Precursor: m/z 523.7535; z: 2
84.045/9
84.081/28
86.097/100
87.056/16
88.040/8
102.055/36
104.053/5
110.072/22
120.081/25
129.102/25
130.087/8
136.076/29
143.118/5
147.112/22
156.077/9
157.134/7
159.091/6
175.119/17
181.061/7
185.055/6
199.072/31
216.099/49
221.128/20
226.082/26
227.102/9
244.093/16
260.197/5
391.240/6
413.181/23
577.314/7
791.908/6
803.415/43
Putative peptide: NEPEWMLK
Match confidence: 99%
Also possible: none in contention
Modified residues: none; Elemental formula: C47H71N11O14S; Precursor error: +2.1 ppm; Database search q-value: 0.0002; Precursor neutral mass: 1045.492 Da; Order not fixed by the main ion series: N1-E2, P3-E4
Ions assigned:
imm. E-H2O	84.045
imm. K-NH3	84.081
imm. L/I	86.097
a(1)	87.056
imm. E	102.055
imm. M	104.053
y(1)-H2O	129.102
y(1)-NH3	130.087
y(1)	147.112
imm. W	159.091
a(2)	216.099
b(2)-H2O	226.082
internal EP	227.102
b(2)	244.093
y(2)	260.197
y(3)	391.240
internal PEW	413.181
y(4)	577.314
y(6)	803.415

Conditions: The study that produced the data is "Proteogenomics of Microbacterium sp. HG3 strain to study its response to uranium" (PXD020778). Sample organism: Microbacterium sp. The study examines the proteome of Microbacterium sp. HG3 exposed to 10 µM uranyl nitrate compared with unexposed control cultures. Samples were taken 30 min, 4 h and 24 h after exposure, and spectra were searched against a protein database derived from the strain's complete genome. Sample details: strain: HG3. The digestion used trypsin. MS/MS acquired on Q Exactive HF.